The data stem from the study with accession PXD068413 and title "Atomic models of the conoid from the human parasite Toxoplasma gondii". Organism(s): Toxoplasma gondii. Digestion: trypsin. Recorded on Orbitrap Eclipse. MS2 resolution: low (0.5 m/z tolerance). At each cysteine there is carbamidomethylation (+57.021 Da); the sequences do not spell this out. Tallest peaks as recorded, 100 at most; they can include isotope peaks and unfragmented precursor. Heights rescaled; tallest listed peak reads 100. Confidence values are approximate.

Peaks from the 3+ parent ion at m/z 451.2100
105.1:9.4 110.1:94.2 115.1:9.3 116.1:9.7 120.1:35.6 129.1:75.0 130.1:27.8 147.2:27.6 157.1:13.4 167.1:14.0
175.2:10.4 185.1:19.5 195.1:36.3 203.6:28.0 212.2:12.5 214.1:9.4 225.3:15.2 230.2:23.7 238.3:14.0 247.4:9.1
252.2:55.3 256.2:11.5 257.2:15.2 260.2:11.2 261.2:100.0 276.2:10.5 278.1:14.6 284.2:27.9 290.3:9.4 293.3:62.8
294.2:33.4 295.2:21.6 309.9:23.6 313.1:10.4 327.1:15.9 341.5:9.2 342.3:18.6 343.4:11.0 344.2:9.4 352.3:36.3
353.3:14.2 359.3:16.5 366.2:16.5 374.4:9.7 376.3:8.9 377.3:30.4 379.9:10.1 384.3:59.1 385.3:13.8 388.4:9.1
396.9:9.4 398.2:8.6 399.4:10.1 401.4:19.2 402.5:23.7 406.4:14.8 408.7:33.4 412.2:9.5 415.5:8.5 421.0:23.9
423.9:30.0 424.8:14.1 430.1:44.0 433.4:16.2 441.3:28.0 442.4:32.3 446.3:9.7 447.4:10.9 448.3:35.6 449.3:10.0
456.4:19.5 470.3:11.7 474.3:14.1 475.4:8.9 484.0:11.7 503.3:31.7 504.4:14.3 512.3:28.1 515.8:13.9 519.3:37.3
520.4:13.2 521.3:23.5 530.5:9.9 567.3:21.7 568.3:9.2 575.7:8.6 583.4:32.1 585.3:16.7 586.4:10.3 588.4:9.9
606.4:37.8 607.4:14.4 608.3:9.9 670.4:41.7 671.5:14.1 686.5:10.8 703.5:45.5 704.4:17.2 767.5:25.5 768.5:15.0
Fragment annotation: y1 +K at 147.2, y2 +M[Oxidation] at 294.2, y3 +F at 441.3, y4 +A at 512.3, y5 +A at 583.4, y6 +S at 670.4, y7 +P at 767.5, y7^2 at 384.3, b2 +HG at 195.1, b4 +M[Oxidation]K at 470.3, b5 +D at 585.3, b5^2 at 293.3, b8^2 +PSA at 421.0, b9^2 +A at 456.4, y1-H2O at 129.1, y2-H2O at 276.2, b5-H2O at 567.3, a2 at 167.1, immonium H at 110.1, immonium F at 120.1, y6+i at 671.5, y7+i at 768.5
Shortlist:
1. HGM[Oxidation]KDPSAAFM[Oxidation]K - 0.99
Mods: oxidation on M3 and oxidation on M11; Calculated monoisotopic mass: 1350.6060 Da; Precursor mass error: +1.6 ppm; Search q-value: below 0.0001; Protein match: Uncharacterized protein (TGME49_215350, A0A125YJP3); Residues: 118-129; Protein's organism: Toxoplasma gondii; Order taken from the database: H1-G2, M3-K4